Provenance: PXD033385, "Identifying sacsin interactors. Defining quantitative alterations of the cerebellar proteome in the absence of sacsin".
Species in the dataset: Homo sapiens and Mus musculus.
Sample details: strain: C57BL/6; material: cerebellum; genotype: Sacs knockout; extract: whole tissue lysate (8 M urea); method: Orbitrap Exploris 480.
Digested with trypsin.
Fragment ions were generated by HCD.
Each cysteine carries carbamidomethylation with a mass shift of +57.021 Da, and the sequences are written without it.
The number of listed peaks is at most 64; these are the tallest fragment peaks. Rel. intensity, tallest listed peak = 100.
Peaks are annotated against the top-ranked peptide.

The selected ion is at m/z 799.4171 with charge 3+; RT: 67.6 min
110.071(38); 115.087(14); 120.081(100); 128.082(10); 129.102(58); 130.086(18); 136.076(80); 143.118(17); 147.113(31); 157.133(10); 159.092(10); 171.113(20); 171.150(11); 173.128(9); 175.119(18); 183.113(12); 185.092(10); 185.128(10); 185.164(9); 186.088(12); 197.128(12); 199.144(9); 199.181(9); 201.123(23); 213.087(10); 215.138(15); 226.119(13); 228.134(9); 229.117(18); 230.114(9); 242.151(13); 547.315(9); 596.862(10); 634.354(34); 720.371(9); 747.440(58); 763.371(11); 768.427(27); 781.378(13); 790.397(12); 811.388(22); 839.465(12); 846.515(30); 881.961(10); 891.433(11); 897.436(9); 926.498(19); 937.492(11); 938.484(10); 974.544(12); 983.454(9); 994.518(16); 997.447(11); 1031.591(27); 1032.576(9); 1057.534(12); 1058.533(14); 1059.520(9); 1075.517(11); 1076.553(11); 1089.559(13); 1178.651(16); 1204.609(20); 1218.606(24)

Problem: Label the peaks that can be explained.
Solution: 175.119 y1 | 547.315 y5 | 634.354 y6 | 747.440 y7 | 846.515 y8 | 974.544 y9 | 1031.591 y10 | 1178.651 y11 | 229.117 b2 | 926.498 b9 | 1089.559 b10 | 1218.606 b11 | 881.961 b16++ | 201.123 a2 | 186.088 NA internal | 197.128 TI-H2O internal | 215.138 TI internal | 228.134 QV internal | 120.081 imm(F) | 136.076 imm(Y)

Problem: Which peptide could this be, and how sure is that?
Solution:
- LDVSKPTNAYEFGQVLSTISAR [99%]

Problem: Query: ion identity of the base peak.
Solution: The ion at m/z 120.081 is imm(F), corresponding to the immonium ion of phenylalanine.

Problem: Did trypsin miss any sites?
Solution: None present.

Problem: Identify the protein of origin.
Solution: Sperm-associated antigen 1 (Spag1, Q80ZX8, Mus musculus), residues 773 to 794.